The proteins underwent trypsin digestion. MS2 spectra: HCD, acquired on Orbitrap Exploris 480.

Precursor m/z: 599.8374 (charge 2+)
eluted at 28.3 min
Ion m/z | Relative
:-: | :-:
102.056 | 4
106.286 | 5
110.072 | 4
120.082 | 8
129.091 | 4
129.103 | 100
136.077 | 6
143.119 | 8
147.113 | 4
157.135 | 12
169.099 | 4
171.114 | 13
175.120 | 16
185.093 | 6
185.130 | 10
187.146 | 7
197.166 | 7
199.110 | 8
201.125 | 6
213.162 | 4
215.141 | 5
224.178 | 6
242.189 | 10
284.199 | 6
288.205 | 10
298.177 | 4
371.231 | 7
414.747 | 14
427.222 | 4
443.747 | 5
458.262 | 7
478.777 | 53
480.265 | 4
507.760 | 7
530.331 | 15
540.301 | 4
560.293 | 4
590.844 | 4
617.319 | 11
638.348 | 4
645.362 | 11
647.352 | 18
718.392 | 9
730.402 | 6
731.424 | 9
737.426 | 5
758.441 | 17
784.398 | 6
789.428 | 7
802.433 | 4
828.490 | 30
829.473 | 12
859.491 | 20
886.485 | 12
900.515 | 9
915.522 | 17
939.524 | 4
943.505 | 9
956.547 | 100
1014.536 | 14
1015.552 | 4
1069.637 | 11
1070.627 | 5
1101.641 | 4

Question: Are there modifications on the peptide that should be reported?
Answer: The answer is no.

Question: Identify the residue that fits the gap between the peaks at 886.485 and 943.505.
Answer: Observed difference: 57.020. Matching residue: glycine (G). Residue mass: 57.021.

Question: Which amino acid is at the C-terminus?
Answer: R = arginine.

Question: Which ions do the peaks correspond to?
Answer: 175.120 (y1 +R) | 288.205 (y2 +I) | 647.352 (y5 +PFD) | 718.392 (y6 +A) | 789.428 (y7 +A) | 886.485 (y8 +P) | 443.747 (y8++) | 943.505 (y9 +G) | 1014.536 (y10 +A) | 185.130 (b2 +AL) | 157.135 (a2) | 120.082 (immonium F)

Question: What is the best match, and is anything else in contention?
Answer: ALAGPAAPFDIR
Probability correct: 99%
Likely interfering peptide: KLPTLDILER (2+, m/z 599.37): 242.189 (b2) | 530.331 (y4) | 645.362 (y5) | 758.441 (y6) | 859.491 (y7) | 956.547 (y8) | 1069.637 (y9)